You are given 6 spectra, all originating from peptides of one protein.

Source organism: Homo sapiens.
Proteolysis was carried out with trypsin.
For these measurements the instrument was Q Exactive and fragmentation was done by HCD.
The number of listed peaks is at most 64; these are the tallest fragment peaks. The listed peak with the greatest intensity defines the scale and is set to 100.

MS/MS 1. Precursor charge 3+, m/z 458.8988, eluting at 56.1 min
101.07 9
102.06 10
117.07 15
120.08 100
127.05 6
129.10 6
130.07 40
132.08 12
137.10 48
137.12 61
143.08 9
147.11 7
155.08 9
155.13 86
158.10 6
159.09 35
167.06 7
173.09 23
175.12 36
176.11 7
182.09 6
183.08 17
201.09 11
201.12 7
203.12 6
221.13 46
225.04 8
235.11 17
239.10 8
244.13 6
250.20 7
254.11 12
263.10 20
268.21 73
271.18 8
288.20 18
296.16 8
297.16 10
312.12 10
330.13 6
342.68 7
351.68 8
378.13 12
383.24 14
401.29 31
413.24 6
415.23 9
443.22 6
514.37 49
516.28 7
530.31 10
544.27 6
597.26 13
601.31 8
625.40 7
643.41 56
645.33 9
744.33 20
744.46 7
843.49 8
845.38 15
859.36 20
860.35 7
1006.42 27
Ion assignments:
| m/z | ion |
|---|---|
| 155.13 | y1 |
| 268.21 | y2 |
| 383.24 | y3 |
| 530.31 | y4 |
| 645.33 | y5 |
| 415.23 | b3 |
| 544.27 | b4 |
| 845.38 | b6 |
| 137.12 | y1-H2O |
| 250.20 | y2-H2O |
| 221.13 | a2 |
| 516.28 | a4 |
| 378.13 | internal-DFD |
| 597.26 | internal-R[+10.0083]EWD |
| 102.06 | imm E |
| 120.08 | imm F |
| 159.09 | imm W |
Best hit: TFR[+10.0083]EWDFDLK[+8.0142] [very high, 99%]

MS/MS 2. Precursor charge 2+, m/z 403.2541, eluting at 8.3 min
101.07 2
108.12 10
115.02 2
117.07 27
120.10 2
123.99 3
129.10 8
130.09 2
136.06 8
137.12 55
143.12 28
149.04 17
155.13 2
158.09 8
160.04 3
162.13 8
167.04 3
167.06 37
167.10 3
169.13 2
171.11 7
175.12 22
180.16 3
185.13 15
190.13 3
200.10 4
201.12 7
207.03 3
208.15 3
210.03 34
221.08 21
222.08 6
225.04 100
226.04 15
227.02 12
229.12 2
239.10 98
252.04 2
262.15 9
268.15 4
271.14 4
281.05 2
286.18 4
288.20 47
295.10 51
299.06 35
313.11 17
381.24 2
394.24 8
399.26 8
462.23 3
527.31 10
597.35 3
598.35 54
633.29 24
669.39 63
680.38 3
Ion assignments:
| m/z | ion |
|---|---|
| 185.13 | y1 |
| 286.18 | y2 |
| 399.26 | y3 |
| 527.31 | y4 |
| 598.35 | y5 |
| 669.39 | y6 |
| 208.15 | b2 |
| 180.16 | a2 |
| 394.24 | p-H2O++ |
| 101.07 | imm Q |
Best hit: K[+8.0142]AAQITR[+10.0083] [very high, 99%]

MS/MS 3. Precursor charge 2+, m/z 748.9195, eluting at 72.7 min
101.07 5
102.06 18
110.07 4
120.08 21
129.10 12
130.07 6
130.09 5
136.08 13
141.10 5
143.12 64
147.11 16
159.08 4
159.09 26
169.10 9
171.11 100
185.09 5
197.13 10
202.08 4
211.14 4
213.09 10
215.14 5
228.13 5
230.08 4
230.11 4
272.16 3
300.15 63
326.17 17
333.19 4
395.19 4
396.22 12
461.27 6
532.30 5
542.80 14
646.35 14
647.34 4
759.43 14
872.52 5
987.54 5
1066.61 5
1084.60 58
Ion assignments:
| m/z | ion |
|---|---|
| 147.11 | y1 |
| 461.27 | y4 |
| 532.30 | y5 |
| 646.35 | y6 |
| 759.43 | y7 |
| 872.52 | y8 |
| 987.54 | y9 |
| 1084.60 | y10 |
| 542.80 | y10++ |
| 171.11 | b2 |
| 300.15 | b3 |
| 129.10 | y1-H2O |
| 130.09 | y1-NH3 |
| 143.12 | a2 |
| 272.16 | a3 |
| 185.09 | internal-PD-CO |
| 202.08 | internal-SN |
| 211.14 | internal-IP |
| 213.09 | internal-PD |
| 228.13 | internal-LN |
| 326.17 | internal-IPD |
| 102.06 | imm E |
Best hit: GLEIPDILNASNLK [very high, 99%]

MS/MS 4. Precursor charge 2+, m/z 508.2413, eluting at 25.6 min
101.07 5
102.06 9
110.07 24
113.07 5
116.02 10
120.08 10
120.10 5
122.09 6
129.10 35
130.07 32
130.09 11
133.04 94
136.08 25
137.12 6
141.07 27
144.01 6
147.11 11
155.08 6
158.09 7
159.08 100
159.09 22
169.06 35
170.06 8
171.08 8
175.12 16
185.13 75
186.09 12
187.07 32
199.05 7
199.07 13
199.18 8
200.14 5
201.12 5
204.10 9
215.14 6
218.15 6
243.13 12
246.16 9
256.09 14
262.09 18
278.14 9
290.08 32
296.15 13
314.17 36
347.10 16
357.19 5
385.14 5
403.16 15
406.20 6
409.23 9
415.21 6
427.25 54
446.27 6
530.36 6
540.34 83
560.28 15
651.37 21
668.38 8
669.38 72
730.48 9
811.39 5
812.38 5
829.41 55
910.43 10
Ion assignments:
| m/z | ion |
|---|---|
| 185.13 | y1 |
| 314.17 | y2 |
| 427.25 | y3 |
| 540.34 | y4 |
| 669.38 | y5 |
| 829.41 | y6 |
| 415.21 | y6++ |
| 187.07 | b2 |
| 347.10 | b3 |
| 651.37 | y5-H2O |
| 812.38 | y6-NH3 |
| 406.20 | y6-H2O++ |
| 169.06 | b2-H2O |
| 159.08 | a2 |
| 215.14 | internal-EL-CO |
| 243.13 | internal-EL |
| 262.09 | internal-C[+57.0215]E-CO |
| 290.08 | internal-C[+57.0215]E |
| 403.16 | internal-C[+57.0215]EL |
| 102.06 | imm E |
| 133.04 | imm C(cam) |
Best hit: DAC[+57.0215]ELIER[+10.0083] [very high, 99%]

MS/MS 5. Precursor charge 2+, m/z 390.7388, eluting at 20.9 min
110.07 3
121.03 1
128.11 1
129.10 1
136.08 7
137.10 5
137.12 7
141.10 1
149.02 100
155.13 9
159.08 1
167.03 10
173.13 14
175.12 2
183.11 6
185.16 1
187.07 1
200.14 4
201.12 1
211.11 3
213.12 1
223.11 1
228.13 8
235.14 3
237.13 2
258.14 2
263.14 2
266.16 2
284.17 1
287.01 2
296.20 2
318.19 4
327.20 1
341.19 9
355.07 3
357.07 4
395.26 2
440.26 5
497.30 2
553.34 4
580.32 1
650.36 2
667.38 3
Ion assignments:
| m/z | ion |
|---|---|
| 155.13 | y1 |
| 284.17 | y2 |
| 341.19 | y3 |
| 440.26 | y4 |
| 553.34 | y5 |
| 667.38 | y6 |
| 228.13 | b2 |
| 497.30 | b5 |
| 137.12 | y1-H2O |
| 266.16 | y2-H2O |
| 650.36 | y6-NH3 |
| 211.11 | b2-NH3 |
| 200.14 | a2 |
| 327.20 | internal-NLV |
Best hit: LNLVGEK[+8.0142] [very high, 99%]

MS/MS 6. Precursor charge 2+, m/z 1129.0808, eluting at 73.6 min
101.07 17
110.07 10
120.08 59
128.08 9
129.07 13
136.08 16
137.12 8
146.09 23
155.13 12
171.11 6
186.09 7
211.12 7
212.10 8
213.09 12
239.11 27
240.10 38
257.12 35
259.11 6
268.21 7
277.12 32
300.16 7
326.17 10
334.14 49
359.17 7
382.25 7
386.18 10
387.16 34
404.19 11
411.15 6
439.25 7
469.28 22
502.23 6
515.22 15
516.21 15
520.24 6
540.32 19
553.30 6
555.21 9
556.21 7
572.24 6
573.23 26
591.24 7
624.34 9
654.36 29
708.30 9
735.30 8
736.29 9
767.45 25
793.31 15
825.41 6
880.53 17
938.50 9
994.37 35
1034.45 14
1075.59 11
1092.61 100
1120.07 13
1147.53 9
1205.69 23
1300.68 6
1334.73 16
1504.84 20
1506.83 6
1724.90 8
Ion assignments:
| m/z | ion |
|---|---|
| 155.13 | y1 |
| 268.21 | y2 |
| 382.25 | y3 |
| 469.28 | y4 |
| 540.32 | y5 |
| 654.36 | y6 |
| 767.45 | y7 |
| 880.53 | y8 |
| 1092.61 | y10 |
| 1205.69 | y11 |
| 1334.73 | y12 |
| 1504.84 | y14 |
| 257.12 | b2 |
| 404.19 | b3 |
| 137.12 | y1-H2O |
| 1075.59 | y10-NH3 |
| 239.11 | b2-H2O |
| 240.10 | b2-NH3 |
| 386.18 | b3-H2O |
| 387.16 | b3-NH3 |
| 515.22 | b4-H2O |
| 516.21 | b4-NH3 |
| 572.24 | b5-H2O |
| 573.23 | b5-NH3 |
| 735.30 | b6-H2O |
| 736.29 | b6-NH3 |
| 793.31 | b7-NH3 |
| 1034.45 | b9-H2O |
| 1147.53 | b10-H2O |
| 101.07 | a1 |
| 1120.07 | p-H2O++ |
| 171.11 | internal-GL |
| 186.09 | internal-NA |
| 213.09 | internal-PD |
| 259.11 | internal-FE-H2O |
| 277.12 | internal-FE |
| 300.16 | internal-GLE |
| 326.17 | internal-IPD |
| 334.14 | internal-FEG |
| 439.25 | internal-IPDI |
| 553.30 | internal-PDILN |
| 624.34 | internal-PDILNA |
| 120.08 | imm F |
| 136.08 | imm Y |
Best hit: QQFEGYGLEIPDILNASNLK[+8.0142] [very high, 99%]

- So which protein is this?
  Translation machinery-associated protein 16 (TMA16, Q96EY4).

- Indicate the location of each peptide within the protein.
  KAAQITR (23-29), LNLVGEK (48-54), DACELIER (73-80), QQFEGYGLEIPDILNASNLK (122-141), GLEIPDILNASNLK (128-141), TFREWDFDLK (142-151).

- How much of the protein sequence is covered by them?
  26% of the protein: 52 of 203 residues.